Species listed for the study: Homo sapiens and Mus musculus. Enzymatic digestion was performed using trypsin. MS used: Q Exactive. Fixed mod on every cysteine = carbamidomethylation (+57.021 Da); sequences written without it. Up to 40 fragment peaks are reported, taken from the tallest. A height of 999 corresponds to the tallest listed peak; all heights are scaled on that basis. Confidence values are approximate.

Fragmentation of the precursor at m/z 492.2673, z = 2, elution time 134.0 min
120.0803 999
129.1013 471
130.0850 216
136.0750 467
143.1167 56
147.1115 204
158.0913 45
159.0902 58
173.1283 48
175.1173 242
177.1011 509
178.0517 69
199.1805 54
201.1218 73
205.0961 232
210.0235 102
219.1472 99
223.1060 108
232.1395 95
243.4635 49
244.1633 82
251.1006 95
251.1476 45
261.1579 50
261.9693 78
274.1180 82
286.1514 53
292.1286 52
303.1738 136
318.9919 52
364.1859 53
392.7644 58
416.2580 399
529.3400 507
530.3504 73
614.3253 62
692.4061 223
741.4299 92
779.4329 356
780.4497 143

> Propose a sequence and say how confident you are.
GFSYLLAGR (confidence 99%)

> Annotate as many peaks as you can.
imm(F) = 120.08 | a_2 = 177.10 | y_5 = 529.34 | imm(Y) = 136.08 | y_4 = 416.26 | y_7 = 779.43 | y_1 = 175.12 | b_2 = 205.10 | y_6 = 692.41 | y_3 = 303.17 | internal SY-CO = 223.11 | internal SY = 251.10 | y_2 = 232.14 | b_3-H2O = 274.12 | internal SYL = 364.19 | y_3-NH3 = 286.15 | b_3 = 292.13 | y_1-NH3 = 158.09

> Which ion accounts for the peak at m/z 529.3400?
m/z 529.3400, ion y_5, the last 5 residues (LLAGR), charge 1+.

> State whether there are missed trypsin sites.
Zero missed sites.

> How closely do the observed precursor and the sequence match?
By calculation the m/z is 492.2691, which means an error of -3.6 ppm.